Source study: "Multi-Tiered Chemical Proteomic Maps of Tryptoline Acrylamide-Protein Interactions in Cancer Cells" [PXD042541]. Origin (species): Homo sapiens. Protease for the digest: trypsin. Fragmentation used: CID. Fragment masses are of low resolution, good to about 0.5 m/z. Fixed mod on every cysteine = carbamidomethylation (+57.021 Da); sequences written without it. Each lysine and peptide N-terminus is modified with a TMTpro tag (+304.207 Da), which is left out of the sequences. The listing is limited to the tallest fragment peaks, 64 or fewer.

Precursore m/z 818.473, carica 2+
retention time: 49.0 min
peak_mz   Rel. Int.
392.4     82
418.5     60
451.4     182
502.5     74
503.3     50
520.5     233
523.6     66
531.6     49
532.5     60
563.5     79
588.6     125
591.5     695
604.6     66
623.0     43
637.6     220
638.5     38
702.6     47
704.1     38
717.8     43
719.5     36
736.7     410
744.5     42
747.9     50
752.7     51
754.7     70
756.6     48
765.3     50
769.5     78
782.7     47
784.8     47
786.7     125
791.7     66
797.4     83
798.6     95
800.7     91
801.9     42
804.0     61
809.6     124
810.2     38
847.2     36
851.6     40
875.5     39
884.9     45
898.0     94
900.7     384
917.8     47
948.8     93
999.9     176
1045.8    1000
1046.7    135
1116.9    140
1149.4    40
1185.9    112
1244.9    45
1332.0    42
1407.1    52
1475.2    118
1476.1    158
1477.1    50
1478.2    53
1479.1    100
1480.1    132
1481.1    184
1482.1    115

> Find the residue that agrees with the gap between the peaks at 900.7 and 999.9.
Here the gap is 99.2, a match for valine (V) with its residue mass of 99.1.

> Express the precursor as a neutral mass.
In daltons, 1634.931, from (m/z − 1.00728) × 2.

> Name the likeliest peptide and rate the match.
SQAPPDVWK (99%)

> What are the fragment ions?
392.4 = b1; 451.4 = y1; 502.5 = b2-H2O; 520.5 = b2; 523.6 = y6^2+; 563.5 = a3; 591.5 = b3; 623.0 = y8^2+; 637.6 = y2; 638.5 = y2 13C; 736.7 = y3; 809.6 = prec-H2O^2+; 851.6 = y4; 900.7 = b6; 948.8 = y5; 999.9 = b7; 1045.8 = y6; 1046.7 = y6 13C; 1116.9 = y7; 1185.9 = b8; 1244.9 = y8

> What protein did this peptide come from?
BLOC-2 complex member HPS6 (HPS6, Q86YV9), residues 537 to 545.